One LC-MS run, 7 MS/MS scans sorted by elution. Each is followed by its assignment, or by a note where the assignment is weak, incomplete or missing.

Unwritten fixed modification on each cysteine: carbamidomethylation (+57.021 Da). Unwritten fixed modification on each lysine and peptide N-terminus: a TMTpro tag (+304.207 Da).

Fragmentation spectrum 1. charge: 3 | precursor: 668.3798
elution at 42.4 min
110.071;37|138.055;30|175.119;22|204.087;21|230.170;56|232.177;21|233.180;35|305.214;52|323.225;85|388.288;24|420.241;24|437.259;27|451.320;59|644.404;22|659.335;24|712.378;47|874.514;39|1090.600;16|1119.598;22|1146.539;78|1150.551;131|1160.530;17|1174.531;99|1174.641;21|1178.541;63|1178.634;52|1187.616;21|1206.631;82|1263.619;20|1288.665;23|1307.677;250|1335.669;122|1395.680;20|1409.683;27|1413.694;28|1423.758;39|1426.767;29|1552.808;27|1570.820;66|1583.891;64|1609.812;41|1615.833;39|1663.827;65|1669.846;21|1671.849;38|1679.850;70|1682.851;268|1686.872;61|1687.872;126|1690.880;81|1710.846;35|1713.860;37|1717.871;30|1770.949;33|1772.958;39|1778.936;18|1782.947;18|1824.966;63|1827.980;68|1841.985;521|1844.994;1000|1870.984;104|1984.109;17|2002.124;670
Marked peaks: no assignments
Likeliest peptide: no reliable match

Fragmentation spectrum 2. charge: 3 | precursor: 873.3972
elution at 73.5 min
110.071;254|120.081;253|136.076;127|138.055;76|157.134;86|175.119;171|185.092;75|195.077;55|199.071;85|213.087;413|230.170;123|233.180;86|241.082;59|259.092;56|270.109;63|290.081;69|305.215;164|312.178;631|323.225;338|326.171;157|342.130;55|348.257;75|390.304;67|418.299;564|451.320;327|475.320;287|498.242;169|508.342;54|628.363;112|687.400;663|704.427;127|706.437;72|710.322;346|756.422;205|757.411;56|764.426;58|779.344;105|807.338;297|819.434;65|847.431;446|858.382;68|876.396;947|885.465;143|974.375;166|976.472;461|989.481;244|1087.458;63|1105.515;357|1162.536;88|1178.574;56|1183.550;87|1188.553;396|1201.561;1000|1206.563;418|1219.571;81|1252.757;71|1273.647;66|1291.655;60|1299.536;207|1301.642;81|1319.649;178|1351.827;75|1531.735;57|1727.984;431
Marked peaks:
175.12 y1 +R
312.18 y2 +H
498.24 y4 +AD
710.32 y6 +PD
974.38 y8 +PS[+79.9663]
1087.46 y9 +L
1299.54 y11 +PD
418.30 b1 +I
475.32 b2 +G
687.40 b4 +PD
847.43 b5 +C
976.47 b6 +E
1105.52 b7 +E
1206.56 b8 +T
1319.65 b9 +L
1531.74 b11 +PD
779.34 y7-H3PO4
876.40 y8-H3PO4
989.48 y9-H3PO4
1201.56 y11-H3PO4
1188.55 b8-H2O
1301.64 b9-H2O
390.30 a1
819.43 a5
1178.57 a8
1291.66 a9
185.09 internal PD-CO
213.09 internal PD
241.08 internal EE-H2O
259.09 internal EE
270.11 internal GPD
290.08 internal CE
326.17 internal LPD
110.07 imm. H
305.22 cleaved tag
Likeliest peptide: IGPDCEETLPDLPS[+79.9663]PDADHR
Estimated probability: 99%

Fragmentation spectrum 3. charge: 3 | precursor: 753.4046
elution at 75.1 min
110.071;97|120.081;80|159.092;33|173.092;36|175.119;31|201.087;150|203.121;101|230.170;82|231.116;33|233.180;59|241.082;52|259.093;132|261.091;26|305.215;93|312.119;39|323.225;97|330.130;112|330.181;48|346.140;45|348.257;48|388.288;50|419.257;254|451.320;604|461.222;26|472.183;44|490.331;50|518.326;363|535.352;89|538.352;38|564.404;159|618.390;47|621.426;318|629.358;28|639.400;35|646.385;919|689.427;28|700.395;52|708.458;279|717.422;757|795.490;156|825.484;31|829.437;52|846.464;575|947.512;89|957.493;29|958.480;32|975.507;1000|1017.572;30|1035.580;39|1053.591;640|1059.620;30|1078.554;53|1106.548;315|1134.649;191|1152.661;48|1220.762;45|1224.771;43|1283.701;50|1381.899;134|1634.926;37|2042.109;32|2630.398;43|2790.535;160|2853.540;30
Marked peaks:
451.32 y1 +K
564.40 y2 +L
621.43 y3 +G
708.46 y4 +S
795.49 y5 +S
1053.59 y7 +E[-18.0106]F
1152.66 y8 +V
1283.70 y9 +M
419.26 b1 +N
518.33 b2 +V
646.39 b3 +Q
717.42 b4 +A
846.46 b5 +E
975.51 b6 +E
1106.55 b7 +M
1035.58 y7-H2O
1134.65 y8-H2O
629.36 b3-NH3
700.40 b4-NH3
829.44 b5-NH3
957.49 b6-H2O
958.48 b6-NH3
490.33 a2
618.39 a3
689.43 a4
947.51 a6
1078.55 a7
173.09 internal AE-CO
201.09 internal AE
203.12 internal MV-CO
231.12 internal MV
241.08 internal EE-H2O
259.09 internal EE
261.09 internal EM
312.12 internal AEE-H2O
330.13 internal AEE
346.14 internal E[-18.0106]FS
120.08 imm. F
305.22 cleaved tag
Likeliest peptide: NVQAEEMVE[-18.0106]FSSGLK
Estimated probability: 85%
Other possibilities: something unlisted - 15%

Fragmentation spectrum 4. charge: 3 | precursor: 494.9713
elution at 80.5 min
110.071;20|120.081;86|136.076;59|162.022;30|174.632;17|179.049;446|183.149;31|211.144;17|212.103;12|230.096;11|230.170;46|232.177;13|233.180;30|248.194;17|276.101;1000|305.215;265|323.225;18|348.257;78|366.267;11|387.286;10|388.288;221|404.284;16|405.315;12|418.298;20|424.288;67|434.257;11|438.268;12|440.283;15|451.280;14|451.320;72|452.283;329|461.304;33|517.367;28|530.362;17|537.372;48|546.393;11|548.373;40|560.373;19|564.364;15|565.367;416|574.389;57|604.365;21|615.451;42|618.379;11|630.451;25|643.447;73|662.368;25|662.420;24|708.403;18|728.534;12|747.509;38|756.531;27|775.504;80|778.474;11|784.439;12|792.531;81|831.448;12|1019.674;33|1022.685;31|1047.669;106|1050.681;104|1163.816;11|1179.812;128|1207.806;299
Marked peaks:
179.05 y1 +C
276.10 y2 +P
708.40 y3 +K
452.28 b1 +F
565.37 b2 +I
662.42 b3 +P
775.50 b4 +L
1207.81 b5 +K
424.29 a1
537.37 a2
747.51 a4
1179.81 a5
183.15 internal IP-CO
211.14 internal IP
530.36 internal KP
546.39 internal LK
643.45 internal PLK
756.53 internal IPLK
120.08 imm. F
305.22 cleaved tag
Likeliest peptide: FIPLKPC
Estimated probability: 95%
Other possibilities: FLPLKPC - 5%

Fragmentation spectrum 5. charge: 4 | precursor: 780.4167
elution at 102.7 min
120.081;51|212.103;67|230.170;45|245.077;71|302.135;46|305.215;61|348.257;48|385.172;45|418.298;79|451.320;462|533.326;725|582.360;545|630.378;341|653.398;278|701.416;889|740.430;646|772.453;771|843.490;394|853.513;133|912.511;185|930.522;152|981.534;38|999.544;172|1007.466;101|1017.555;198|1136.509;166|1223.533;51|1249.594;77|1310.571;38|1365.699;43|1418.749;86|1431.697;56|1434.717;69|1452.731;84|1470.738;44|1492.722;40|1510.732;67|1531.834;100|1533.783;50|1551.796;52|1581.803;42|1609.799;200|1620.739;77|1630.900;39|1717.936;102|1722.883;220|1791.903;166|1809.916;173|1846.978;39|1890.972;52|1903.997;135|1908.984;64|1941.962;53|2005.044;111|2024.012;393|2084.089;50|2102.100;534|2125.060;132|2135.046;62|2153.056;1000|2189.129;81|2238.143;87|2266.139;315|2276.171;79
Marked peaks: no assignments
Likeliest peptide: unassigned

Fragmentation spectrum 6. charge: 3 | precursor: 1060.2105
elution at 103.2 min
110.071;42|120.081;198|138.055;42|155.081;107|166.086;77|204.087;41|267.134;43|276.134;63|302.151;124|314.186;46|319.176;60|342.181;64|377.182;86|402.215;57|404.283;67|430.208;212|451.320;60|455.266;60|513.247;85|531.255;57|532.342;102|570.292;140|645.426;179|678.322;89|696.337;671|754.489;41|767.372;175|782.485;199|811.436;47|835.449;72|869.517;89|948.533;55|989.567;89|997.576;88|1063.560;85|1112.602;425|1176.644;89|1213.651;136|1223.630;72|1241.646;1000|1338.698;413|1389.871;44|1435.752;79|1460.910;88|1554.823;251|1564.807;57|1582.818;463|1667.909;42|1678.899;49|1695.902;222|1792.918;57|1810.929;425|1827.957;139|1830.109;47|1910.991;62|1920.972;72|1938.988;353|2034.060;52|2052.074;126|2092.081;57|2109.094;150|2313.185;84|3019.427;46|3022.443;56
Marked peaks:
166.09 y1 +F
267.13 y2 +T
696.34 y6
767.37 y7 +A
404.28 b1 +V
532.34 b2 +Q
645.43 b3 +I
782.49 b4 +H
869.52 b5 +S
997.58 b6 +Q
1112.60 b7 +D
1241.65 b8 +E
1338.70 b9 +P
1435.75 b10 +P
1582.82 b11 +F
1695.90 b12 +I
1810.93 b13 +D
1938.99 b14 +Q
2052.07 b15 +L
2109.09 b16 +G
2313.19 b18 +FG
377.18 y3-H2O
678.32 y6-H2O
1223.63 b8-H2O
1564.81 b11-H2O
1792.92 b13-H2O
1920.97 b14-H2O
2034.06 b15-H2O
2092.08 b16-NH3
754.49 a4
1213.65 a8
1554.82 a11
1667.91 a12
1910.99 a14
155.08 internal PG
276.13 internal FQ
302.15 internal PGF
342.18 internal PPF
430.21 internal PGFQ
455.27 internal PPFI
531.26 internal PGFQT
570.29 internal PPFID
110.07 imm. H
120.08 imm. F
Likeliest peptide: VQIHSQDEPPFIDQLGFGVAPGFQTF
Estimated probability: 99%

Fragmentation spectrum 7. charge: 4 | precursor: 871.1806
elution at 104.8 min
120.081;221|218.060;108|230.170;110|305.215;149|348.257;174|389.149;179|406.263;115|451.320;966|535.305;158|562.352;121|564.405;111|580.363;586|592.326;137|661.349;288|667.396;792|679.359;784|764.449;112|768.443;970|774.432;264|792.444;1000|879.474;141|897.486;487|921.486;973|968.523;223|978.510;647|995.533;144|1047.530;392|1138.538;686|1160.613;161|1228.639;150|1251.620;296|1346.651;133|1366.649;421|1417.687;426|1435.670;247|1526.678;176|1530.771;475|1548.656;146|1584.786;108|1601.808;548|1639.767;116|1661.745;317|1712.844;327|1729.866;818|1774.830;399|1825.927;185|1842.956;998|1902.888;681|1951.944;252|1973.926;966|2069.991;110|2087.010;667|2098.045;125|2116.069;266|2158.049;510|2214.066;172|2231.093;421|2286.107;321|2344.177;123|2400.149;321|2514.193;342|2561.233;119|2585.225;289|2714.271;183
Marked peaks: no assignments
Likeliest peptide: no peptide assigned

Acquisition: Species of origin: Rattus norvegicus. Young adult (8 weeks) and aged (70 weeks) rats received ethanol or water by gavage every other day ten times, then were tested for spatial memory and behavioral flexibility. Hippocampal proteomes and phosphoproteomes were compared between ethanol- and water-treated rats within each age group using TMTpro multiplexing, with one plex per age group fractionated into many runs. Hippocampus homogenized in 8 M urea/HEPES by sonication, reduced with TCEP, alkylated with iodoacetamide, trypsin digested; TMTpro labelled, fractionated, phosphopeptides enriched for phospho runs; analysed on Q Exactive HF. Conditions of this sample: material: hippocampus; time: aged (70 weeks old at start); tmt mix: ethanol gavage and water gavage rats; fraction: 3. Protein cleavage by trypsin. Spectrometer: Q Exactive HF.